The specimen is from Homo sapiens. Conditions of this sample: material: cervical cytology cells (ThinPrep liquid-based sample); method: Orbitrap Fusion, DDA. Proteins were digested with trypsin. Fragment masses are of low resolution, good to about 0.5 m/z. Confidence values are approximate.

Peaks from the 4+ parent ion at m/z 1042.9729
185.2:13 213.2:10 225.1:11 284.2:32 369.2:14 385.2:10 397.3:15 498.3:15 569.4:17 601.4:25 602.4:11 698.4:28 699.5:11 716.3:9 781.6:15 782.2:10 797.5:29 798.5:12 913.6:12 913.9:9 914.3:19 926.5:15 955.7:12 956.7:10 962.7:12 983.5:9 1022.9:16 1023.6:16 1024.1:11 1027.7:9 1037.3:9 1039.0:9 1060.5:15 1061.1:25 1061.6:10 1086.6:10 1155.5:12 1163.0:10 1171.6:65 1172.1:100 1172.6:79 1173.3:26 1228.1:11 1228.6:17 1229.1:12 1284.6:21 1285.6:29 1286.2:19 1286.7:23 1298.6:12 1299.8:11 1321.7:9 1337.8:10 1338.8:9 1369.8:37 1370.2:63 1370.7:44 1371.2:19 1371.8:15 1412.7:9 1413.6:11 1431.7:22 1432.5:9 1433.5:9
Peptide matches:
* SHC(+57.02)IAEVENDEM(+15.99)PADLPSLAADFVESKDVC(+57.02)KNYAEAK | good
Modified residues: carbamidomethylation on C3, oxidation on M12 and carbamidomethylation on C30
Elemental formula: C176H274N46O65S3
Calculated mass: 4167.8711 Da
Protein: Albumin (ALB, P02768)
Residues: 311-347
Protein's organism: Homo sapiens
Precursor neutral mass: 4167.862 Da
Identified fragments:
983.5 → y_8
1412.7 → y_12
1171.6 → y_21(2+)
1228.1 → y_22(2+)
1285.6 → y_23(2+)
1369.8 → y_25(2+)
225.1 → b_2
385.2 → b_3
498.3 → b_4
569.4 → b_5
698.4 → b_6
797.5 → b_7
926.5 → b_8
1155.5 → b_10
1284.6 → b_11
1431.7 → b_12
716.3 → b_12(2+)
1413.6 → b_12-H2O or b_26-H2O(2+)
699.5 → b_6 M+1
798.5 → b_7 M+1